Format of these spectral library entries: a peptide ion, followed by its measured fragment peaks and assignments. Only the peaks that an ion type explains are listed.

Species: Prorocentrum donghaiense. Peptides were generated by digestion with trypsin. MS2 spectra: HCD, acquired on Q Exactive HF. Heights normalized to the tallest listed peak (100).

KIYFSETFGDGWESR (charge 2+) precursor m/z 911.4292
```
120.081[70.37] (imm(F))
136.075[96.36] (imm(Y))
159.091[27.09] (imm(W))
175.120[47.03] (y1)
214.190[16.32] (a2)
224.175[16.40] (b2-H2O)
242.185[25.99] (b2)
249.160[11.76] (internal IY-CO)
262.150[44.36] (y2)
277.153[14.39] (internal IY)
283.144[35.29] (internal YF-CO)
311.138[17.23] (internal YF)
377.254[14.40] (a3)
387.241[19.08] (b3-H2O)
405.249[14.22] (b3)
634.293[100.00] (y5)
806.339[35.51] (y7)
953.408[34.79] (y8)
1054.457[49.63] (y9)
1183.501[24.08] (y10)
1270.530[70.16] (y11)
1417.597[54.28] (y12)
1580.665[73.32] (y13)
1693.754[13.81] (y14)
```
Estimated confidence: 99%